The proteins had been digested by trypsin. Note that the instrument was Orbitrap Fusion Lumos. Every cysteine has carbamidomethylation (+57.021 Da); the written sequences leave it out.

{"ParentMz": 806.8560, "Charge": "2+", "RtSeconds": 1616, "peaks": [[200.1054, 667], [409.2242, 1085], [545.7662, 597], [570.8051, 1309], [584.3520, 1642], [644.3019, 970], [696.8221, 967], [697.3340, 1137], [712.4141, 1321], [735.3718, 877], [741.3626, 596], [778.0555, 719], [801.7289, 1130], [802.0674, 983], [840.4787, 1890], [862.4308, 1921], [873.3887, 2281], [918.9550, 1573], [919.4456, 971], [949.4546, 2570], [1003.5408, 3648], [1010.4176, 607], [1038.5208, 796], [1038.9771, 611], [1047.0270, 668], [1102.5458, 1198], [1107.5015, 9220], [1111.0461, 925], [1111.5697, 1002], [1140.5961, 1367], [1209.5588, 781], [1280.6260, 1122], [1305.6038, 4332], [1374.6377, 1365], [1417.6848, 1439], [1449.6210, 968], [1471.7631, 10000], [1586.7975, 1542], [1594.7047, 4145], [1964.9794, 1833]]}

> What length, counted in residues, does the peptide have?
A total of 14 residues.

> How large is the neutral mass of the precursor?
Using (m/z − 1.00728) × 2, the mass is 1611.697 Da.

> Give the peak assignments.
{"y3 +FSR": 409.2242, "y7": 873.3887, "y9 +PH": 1107.5015, "y11 +PT": 1305.6038, "y12 2+ +S": 696.8221, "y11-H2O 2+": 644.3019, "y12-H2O": 1374.6377}

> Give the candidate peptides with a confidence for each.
{"YGSPTPHGYEDFSR": 0.99}

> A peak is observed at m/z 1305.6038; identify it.
For m/z 1305.6038, the assignment is y11: the last 11 residues (PTPHGYEDFSR), charge 1+.